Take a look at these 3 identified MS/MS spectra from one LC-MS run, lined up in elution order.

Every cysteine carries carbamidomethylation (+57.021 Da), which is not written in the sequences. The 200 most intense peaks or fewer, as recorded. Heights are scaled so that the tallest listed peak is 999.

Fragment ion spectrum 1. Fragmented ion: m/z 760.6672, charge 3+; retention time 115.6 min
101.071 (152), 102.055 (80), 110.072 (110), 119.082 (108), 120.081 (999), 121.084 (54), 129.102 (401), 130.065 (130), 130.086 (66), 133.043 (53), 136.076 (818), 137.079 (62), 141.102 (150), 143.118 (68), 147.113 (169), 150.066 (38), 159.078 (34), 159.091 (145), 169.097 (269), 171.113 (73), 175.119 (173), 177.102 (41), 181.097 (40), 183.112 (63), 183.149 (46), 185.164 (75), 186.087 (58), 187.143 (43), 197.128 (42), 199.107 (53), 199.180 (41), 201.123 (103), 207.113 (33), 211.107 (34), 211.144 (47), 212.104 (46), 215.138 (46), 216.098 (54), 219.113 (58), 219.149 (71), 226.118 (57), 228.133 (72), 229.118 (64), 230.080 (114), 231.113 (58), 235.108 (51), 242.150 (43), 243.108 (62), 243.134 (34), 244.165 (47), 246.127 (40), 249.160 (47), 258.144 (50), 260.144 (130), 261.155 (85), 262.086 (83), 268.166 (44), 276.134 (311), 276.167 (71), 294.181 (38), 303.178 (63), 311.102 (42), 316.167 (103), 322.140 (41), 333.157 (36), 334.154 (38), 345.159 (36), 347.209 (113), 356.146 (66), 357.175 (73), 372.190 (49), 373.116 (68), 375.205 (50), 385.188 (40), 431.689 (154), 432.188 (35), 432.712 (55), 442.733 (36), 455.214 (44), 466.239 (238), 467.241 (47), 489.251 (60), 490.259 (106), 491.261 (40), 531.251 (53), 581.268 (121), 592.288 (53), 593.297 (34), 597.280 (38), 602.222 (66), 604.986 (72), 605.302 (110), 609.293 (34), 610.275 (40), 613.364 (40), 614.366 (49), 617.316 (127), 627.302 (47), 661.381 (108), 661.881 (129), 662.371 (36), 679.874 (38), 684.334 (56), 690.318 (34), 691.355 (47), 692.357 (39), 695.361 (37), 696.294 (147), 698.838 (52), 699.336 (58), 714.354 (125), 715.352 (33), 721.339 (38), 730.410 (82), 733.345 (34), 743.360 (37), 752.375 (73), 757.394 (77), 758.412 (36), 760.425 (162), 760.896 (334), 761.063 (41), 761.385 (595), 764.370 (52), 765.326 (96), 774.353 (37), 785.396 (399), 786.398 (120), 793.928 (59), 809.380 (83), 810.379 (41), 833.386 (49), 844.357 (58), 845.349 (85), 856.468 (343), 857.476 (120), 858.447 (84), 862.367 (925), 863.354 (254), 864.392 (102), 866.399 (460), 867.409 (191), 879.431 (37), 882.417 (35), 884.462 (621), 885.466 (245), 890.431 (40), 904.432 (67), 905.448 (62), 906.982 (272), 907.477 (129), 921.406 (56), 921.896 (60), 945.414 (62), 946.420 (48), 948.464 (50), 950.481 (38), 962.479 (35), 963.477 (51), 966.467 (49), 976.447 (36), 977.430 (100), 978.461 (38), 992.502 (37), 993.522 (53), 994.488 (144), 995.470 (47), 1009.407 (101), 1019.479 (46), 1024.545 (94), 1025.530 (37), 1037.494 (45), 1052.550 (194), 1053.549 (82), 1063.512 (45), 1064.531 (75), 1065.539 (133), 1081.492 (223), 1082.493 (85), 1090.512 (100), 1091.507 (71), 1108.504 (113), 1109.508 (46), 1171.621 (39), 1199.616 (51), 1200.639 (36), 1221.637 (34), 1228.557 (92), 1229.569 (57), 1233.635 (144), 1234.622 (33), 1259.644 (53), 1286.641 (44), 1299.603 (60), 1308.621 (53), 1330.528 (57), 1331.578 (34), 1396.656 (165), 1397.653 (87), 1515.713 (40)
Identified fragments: 120.081 -> immonium F, 862.367 -> y(7), 136.076 -> immonium Y, 129.102 -> y(1)-H2O, 276.134 -> b(3), 147.113 -> y(1), 431.689 -> y(7)++, 101.071 -> a(2), 159.091 -> immonium W, 617.316 -> b(7), 347.209 -> a(4), 1108.504 -> b(11), 490.259 -> y(4), 1009.407 -> y(8), 1090.512 -> b(11)-H2O, 765.326 -> y(6), 261.155 -> y(2), 845.349 -> y(7)-NH3, 1091.507 -> b(11)-H2O M+1, 373.116 -> int PCD, 602.222 -> int PCDTQ, 130.086 -> y(1)-NH3, 243.108 -> int GGQ, 945.414 -> y(8)-CH4SO, 137.079 -> immonium Y M+1, 489.251 -> b(6), 844.357 -> y(7)-H2O, 1330.528 -> y(11), 121.084 -> immonium F M+1, 133.043 -> immonium C(cam), 764.370 -> b(8), 375.205 -> b(4), 372.190 -> y(3)-NH3, 946.420 -> y(8)-CH4SO M+1, 1019.479 -> b(10)-H2O, 1109.508 -> b(11) M+1, 1037.494 -> b(10), 322.140 -> int SAY, 491.261 -> y(4) M+1, 333.157 -> int GQF, 432.188 -> y(7)++ M+1
Interpretation: AGFVGGQFWSAYM(ox)PCDTQNK
Est. probability: 99%
Close rivals: -
Mods: oxidation on M13
Matched intensity: 31%
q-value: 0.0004
Source protein: Dipeptidase 1 (Dpep1, P31428)

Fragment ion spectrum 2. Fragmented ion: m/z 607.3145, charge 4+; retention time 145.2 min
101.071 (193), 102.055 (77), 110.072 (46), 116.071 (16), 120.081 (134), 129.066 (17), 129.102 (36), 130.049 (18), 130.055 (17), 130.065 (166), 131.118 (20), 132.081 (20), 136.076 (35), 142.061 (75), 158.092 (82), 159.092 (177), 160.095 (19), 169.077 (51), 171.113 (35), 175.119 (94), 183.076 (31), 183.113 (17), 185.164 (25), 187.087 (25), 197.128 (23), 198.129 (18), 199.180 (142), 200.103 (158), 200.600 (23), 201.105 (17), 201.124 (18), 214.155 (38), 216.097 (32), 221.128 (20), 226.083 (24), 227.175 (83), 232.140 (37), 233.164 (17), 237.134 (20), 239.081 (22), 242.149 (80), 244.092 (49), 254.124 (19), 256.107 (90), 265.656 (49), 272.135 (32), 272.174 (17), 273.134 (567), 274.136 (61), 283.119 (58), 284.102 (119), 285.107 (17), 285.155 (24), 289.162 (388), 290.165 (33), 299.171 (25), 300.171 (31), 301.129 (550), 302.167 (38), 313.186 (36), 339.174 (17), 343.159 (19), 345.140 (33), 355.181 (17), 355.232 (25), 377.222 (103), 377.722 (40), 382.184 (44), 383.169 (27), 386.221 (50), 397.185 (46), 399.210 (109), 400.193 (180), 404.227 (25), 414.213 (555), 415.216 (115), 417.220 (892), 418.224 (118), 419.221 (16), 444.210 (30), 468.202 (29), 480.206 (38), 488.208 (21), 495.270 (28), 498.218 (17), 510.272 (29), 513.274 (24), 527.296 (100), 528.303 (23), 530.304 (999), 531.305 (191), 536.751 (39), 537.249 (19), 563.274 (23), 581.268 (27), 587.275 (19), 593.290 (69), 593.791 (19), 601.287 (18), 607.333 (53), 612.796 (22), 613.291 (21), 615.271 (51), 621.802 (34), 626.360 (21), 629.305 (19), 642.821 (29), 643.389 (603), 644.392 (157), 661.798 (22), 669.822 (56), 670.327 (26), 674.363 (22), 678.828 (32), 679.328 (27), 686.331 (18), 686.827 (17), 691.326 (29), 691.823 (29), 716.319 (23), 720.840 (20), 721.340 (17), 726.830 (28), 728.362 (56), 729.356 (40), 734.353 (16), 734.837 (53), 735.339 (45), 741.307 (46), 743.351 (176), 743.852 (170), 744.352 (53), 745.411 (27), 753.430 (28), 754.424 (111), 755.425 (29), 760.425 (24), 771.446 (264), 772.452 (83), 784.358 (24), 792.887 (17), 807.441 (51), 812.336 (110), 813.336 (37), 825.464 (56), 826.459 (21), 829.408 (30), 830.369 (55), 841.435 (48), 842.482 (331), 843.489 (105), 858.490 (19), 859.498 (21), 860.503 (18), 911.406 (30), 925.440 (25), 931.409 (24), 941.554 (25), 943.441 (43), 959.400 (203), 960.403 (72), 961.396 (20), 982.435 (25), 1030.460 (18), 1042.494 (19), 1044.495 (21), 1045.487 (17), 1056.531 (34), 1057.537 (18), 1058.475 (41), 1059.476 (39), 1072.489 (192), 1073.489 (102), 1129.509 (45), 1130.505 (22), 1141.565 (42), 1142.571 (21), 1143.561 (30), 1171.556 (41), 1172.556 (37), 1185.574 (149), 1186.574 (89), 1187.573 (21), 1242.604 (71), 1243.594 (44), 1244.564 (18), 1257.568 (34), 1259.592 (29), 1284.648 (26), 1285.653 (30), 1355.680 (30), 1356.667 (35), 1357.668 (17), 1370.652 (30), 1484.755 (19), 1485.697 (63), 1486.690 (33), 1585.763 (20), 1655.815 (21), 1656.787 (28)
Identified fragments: 530.304 -> y(5), 417.220 -> y(4), 643.389 -> y(6), 273.134 -> a(2), 414.213 -> b(3), 301.129 -> b(2), 289.162 -> y(3), 842.482 -> y(8), 771.446 -> y(7), 101.071 -> immonium Q, 531.305 -> y(5) M+1, 400.193 -> y(4)-NH3, 159.092 -> immonium W, 743.351 -> b(12)++, 743.852 -> b(12)++ M+1, 200.103 -> int AQ, 644.392 -> y(6) M+1, 199.180 -> int LL-CO, 120.081 -> immonium F, 284.102 -> b(2)-NH3, 418.224 -> y(4) M+1, 415.216 -> b(3) M+1, 754.424 -> y(7)-NH3, 399.210 -> y(4)-H2O, 843.489 -> y(8) M+1, 527.296 -> b(4), 175.119 -> y(1), 772.452 -> y(7) M+1, 227.175 -> int LL, 158.092 -> y(1)-NH3, 242.149 -> int QL, 102.055 -> immonium E, 1242.604 -> b(10), 1485.697 -> b(12), 274.136 -> a(2) M+1, 283.119 -> b(2)-H2O, 825.464 -> y(8)-NH3, 669.822 -> b(11)-H2O++, 744.352 -> b(12)++ M+2, 734.837 -> b(12)-NH3++, 244.092 -> int NE, 265.656 -> y(5)++, 110.072 -> immonium H, 397.185 -> b(3)-NH3, 735.339 -> b(12)-NH3++ M+1, 1141.565 -> b(9), 214.155 -> int QL-CO, 232.140 -> y(2), 313.186 -> int AQL, 171.113 -> int VA, 621.802 -> b(10)++, 290.165 -> y(3) M+1, 1486.690 -> b(12) M+1, 345.140 -> int TNE, 272.135 -> y(3)-NH3, 678.828 -> b(11)++, 216.097 -> int TN, 300.171 -> int WL, 444.210 -> int VTNE, 755.425 -> y(7)-NH3 M+1, 468.202 -> int ACHV, 510.272 -> b(4)-NH3, 745.411 -> b(6), 679.328 -> b(11)++ M+1, 670.327 -> b(11)-H2O++ M+1, 941.554 -> y(9), 299.171 -> int VAQ, 355.232 -> int QLI, 226.083 -> int NE-H2O, 513.274 -> y(5)-NH3, 200.600 -> y(4)-NH3++, 528.303 -> b(4) M+1, 674.363 -> b(5), 612.796 -> b(10)-H2O++, 1142.571 -> b(9) M+1, 1655.815 -> b(14), 626.360 -> y(6)-NH3, 237.134 -> int HV, 1042.494 -> b(8), 160.095 -> immonium W M+1, 343.159 -> int NEV, 201.124 -> int VT, 201.105 -> int AQ M+1, 272.174 -> int WL-CO, 285.107 -> b(2)-NH3 M+1, 792.887 -> b(13)++, 183.113 -> int VT-H2O, 734.353 -> b(12)-H2O++
Interpretation: NWLLFACHVTNEVAQLIQGGR
Est. probability: 99%
Close rivals: -
Mods: only the fixed ones
Matched intensity: 70%
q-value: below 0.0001
Source protein: Mitochondrial pyruvate carrier 1 (Mpc1, P63030)

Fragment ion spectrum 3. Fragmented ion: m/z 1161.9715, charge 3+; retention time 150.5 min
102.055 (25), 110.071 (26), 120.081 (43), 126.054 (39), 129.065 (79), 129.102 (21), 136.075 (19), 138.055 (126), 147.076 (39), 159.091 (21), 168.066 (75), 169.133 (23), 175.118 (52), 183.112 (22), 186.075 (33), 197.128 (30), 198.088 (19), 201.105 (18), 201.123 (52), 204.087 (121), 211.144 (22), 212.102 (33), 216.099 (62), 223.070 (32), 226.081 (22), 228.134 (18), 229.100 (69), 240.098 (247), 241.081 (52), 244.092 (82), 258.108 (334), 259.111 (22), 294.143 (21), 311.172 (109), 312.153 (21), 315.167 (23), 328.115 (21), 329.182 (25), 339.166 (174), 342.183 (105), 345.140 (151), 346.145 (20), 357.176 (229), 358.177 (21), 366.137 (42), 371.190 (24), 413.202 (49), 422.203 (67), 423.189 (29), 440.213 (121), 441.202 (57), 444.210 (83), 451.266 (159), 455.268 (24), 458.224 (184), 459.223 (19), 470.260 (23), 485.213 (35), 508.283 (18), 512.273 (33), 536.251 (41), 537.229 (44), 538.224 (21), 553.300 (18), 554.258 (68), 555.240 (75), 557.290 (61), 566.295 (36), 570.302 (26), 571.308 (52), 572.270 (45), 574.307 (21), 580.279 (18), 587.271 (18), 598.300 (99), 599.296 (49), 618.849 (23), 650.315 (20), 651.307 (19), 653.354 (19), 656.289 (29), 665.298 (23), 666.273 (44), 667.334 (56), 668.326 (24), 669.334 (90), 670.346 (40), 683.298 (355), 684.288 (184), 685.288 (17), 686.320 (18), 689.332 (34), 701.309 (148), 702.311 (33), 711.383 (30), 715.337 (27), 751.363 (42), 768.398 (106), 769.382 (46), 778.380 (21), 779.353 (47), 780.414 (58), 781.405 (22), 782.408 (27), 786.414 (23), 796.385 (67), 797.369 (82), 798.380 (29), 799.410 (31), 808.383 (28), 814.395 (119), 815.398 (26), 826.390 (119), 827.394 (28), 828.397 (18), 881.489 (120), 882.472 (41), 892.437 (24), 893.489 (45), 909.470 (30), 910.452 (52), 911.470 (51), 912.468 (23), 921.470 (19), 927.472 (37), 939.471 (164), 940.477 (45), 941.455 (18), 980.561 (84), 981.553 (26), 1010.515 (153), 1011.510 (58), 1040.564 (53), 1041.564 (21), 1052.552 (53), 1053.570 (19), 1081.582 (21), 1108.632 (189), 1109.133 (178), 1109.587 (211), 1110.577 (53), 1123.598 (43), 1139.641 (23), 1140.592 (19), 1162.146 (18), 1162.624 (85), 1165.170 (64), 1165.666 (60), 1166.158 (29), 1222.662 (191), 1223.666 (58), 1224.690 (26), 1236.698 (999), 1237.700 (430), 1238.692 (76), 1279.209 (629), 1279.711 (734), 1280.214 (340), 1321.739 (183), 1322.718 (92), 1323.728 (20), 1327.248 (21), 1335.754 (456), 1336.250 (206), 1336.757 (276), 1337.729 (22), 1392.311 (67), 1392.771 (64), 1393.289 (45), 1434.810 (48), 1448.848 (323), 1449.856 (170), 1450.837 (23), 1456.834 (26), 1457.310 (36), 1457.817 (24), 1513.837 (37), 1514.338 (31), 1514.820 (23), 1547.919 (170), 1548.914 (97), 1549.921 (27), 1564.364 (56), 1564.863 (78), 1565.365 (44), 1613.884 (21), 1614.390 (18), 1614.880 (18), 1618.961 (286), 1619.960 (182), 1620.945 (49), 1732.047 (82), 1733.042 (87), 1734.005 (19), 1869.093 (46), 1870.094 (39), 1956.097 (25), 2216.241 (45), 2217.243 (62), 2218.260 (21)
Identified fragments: 1236.698 -> y(10), 1279.711 -> y(22)++ M+1, 1279.209 -> y(22)++, 1335.754 -> y(11), 1237.700 -> y(10) M+1, 683.298 -> b(6)-H2O, 1280.214 -> y(22)++ M+2, 258.108 -> b(2), 1448.848 -> y(12), 1618.961 -> y(14), 1336.757 -> y(11) M+1, 240.098 -> b(2)-H2O, 357.176 -> b(3), 1222.662 -> b(22)++, 1108.632 -> y(19)++, 684.288 -> b(6)-NH3, 458.224 -> b(4), 1619.960 -> y(14) M+1, 1109.133 -> y(19)++ M+1, 339.166 -> b(3)-H2O, 1449.856 -> y(12) M+1, 1547.919 -> y(13), 451.266 -> y(3), 345.140 -> int TNE, 701.309 -> b(6), 440.213 -> b(4)-H2O, 814.395 -> b(7), 342.183 -> int IPM, 598.300 -> int PYSHL, 1548.914 -> y(13) M+1, 669.334 -> int PYSHLA, 1733.042 -> y(15) M+1, 444.210 -> int VTNE, 244.092 -> int NE, 797.369 -> b(7)-NH3, 1732.047 -> y(15), 1564.863 -> y(27)++ M+1, 555.240 -> b(5)-NH3, 229.100 -> int PM, 554.258 -> b(5)-H2O, 796.385 -> b(7)-H2O, 1392.311 -> y(24)++, 1165.170 -> y(20)++, 2217.243 -> y(19) M+1, 216.099 -> int TN, 1165.666 -> y(20)++ M+1, 780.414 -> y(6), 441.202 -> b(4)-NH3, 1564.364 -> y(27)++, 667.334 -> y(5), 1040.564 -> y(8), 241.081 -> b(2)-NH3, 910.452 -> b(8)-NH3, 201.123 -> int VT, 175.118 -> y(1), 1869.093 -> y(16), 572.270 -> b(5), 2216.241 -> y(19), 1565.365 -> y(27)++ M+2, 120.081 -> immonium F, 1870.094 -> y(16) M+1, 927.472 -> b(8), 1513.837 -> y(26)++, 566.295 -> y(4), 485.213 -> int PYSH, 689.332 -> int PMLPYS, 702.311 -> b(6) M+1, 512.273 -> y(8)-NH3++, 1514.338 -> y(26)++ M+1, 197.128 -> int VP, 909.470 -> b(8)-H2O, 1166.158 -> y(20)++ M+2, 798.380 -> b(7)-NH3 M+1, 1549.921 -> y(13) M+2, 1456.834 -> y(25)++, 110.071 -> immonium H, 815.398 -> b(7) M+1, 329.182 -> a(3), 102.055 -> a(1), 455.268 -> int IIPM, 1139.641 -> y(9), 470.260 -> int NEII, 315.167 -> int VTN, 169.133 -> int VP-CO, 618.849 -> y(10)++, 259.111 -> b(2) M+1, 211.144 -> int IP, 226.081 -> int NE-H2O, 183.112 -> int VT-H2O, 1041.564 -> y(8) M+1, 1327.248 -> y(23)-NH3++, 2218.260 -> y(19) M+2, 1613.884 -> y(28)++, 358.177 -> b(3) M+1, 346.145 -> int TNE M+1, 650.315 -> y(5)-NH3, 198.088 -> int TN-H2O, 459.223 -> b(4) M+1, 136.075 -> immonium Y, 1614.390 -> y(28)++ M+1, 228.134 -> int QV, 1614.880 -> y(28)++ M+2, 201.105 -> int PM-CO, 685.288 -> b(6)-NH3 M+1
Interpretation: EQVTNEIIPMLPYSHLAVLVPVFLLTDYLR
Est. probability: 99%
Close rivals: -
Mods: none
Matched intensity: 71%
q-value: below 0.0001

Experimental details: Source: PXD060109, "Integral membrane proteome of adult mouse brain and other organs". The origin of the sample is Mus musculus. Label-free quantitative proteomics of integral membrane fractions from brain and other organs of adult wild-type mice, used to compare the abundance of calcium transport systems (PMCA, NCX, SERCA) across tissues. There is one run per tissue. Sample details: genotype: wild type; material: kidney; extract: integral membrane fraction (carbonate-extracted); time: adult. enzyme=trypsin.